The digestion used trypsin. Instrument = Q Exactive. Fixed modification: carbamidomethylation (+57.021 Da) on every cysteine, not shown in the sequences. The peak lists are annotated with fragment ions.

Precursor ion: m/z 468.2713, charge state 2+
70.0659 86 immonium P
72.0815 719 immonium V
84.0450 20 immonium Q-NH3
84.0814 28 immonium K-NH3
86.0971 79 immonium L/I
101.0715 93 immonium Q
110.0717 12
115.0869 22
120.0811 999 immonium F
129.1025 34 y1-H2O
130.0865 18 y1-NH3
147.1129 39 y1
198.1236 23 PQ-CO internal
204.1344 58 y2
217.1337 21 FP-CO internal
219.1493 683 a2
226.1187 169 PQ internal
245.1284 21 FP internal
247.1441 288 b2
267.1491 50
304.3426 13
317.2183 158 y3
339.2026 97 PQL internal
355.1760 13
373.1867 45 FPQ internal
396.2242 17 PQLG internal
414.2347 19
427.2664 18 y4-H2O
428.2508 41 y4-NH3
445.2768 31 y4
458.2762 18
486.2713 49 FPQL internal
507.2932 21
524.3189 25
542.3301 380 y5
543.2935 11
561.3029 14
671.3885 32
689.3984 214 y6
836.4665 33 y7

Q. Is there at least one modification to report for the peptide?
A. No, none.

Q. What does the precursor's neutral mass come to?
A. In daltons, 934.528, from (m/z − 1.00728) × 2.

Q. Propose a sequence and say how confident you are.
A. VFFPQLGK
Assignment confidence: 99%